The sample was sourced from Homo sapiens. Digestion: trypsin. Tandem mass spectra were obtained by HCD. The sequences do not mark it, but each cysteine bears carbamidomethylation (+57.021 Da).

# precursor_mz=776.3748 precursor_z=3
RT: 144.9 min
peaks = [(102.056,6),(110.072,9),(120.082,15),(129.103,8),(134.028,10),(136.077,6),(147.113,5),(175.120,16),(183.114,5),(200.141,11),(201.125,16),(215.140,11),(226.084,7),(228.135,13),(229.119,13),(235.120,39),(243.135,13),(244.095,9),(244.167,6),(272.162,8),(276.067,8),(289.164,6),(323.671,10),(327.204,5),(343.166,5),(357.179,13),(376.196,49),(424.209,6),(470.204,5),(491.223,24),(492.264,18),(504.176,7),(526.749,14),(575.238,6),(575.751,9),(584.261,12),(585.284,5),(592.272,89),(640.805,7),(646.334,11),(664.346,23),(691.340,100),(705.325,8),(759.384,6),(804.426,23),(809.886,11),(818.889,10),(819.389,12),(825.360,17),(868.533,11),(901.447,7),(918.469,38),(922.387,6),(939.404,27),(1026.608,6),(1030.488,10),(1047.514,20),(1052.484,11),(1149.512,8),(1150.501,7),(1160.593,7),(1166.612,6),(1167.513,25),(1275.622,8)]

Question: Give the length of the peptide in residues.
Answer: A total of 21 residues.

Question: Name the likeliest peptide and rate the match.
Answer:
#1 HPSAVTACN[Deamidated]LDLENLVTDSNR	0.99

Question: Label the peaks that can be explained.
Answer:
ion	m/z
immonium E	102.056
immonium H	110.072
y1	175.120
int(VT-H2O)	183.114
int(NL-CO)	200.141
int(VT)	201.125
int(LE-CO)	215.140
int(EN-H2O)	226.084
int(NL)	228.135
int(N[Deamidated]L)	229.119
b2	235.120
int(LE)	243.135
int(EN)	244.095
int(AVT)	272.162
int(CN[Deamidated])	276.067
y2	289.164
b7-H2O^2	323.671
int(NLV)	327.204
int(LEN)	357.179
y3	376.196
b9^2	470.204
y4	491.223
b5	492.264
int(CN[Deamidated]LD)	504.176
b10^2	526.749
b11-NH3^2	575.751
b11^2	584.261
y5	592.272
b12^2	640.805
b7-H2O	646.334
b7	664.346
y6	691.340
b13^2	705.325
y7	804.426
b15-H2O^2	809.886
b15^2	818.889
b15^2 iso1	819.389
y8-NH3	901.447
y8	918.469
b9	939.404
y9-NH3	1030.488
y9	1047.514
b10	1052.484
b11-H2O	1149.512
y10	1160.593
b11	1167.513
y11	1275.622